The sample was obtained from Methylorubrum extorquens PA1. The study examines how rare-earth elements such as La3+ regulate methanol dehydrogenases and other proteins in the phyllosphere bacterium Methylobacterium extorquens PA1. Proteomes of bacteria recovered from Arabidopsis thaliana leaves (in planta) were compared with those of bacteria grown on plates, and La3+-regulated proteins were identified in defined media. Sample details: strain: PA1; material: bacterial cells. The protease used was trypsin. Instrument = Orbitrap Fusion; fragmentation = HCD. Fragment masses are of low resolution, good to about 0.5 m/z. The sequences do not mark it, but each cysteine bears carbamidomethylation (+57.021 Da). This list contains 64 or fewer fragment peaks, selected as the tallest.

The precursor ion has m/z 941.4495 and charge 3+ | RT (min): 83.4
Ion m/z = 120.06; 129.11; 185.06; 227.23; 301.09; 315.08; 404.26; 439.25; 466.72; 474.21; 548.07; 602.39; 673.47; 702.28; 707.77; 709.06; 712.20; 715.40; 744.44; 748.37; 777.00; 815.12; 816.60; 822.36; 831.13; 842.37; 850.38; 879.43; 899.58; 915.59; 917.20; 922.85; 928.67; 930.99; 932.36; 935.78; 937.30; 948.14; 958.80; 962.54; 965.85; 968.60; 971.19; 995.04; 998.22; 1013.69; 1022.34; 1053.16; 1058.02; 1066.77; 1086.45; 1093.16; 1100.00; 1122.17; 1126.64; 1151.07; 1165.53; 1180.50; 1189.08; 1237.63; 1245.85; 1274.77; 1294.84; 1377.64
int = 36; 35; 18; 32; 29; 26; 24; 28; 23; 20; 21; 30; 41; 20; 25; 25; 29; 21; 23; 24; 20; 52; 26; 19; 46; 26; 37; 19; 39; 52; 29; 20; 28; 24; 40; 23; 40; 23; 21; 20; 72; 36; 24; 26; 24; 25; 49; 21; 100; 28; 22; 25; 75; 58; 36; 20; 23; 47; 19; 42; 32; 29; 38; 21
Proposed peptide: FSDDDEALTEANRLPYGLAAYAYTR (prob. 99%)
PTMs: none
Mass error: +2.5 ppm
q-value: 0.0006
Taxon: Methylorubrum extorquens
Neutral mass: 2821.327 Da
Labelled peaks:
y19++: 1058.02
y17++: 965.85
y20++: 1122.17
y14++: 815.12
y18++: 1022.34
y5: 673.47
y23++: 1294.84
y15++: 850.38
imm. F: 120.06
y11: 1245.85
b20-H2O++: 1066.77
y3: 439.25
y8: 928.67
y6: 744.44
p-H2O+++: 935.78
b17++: 948.14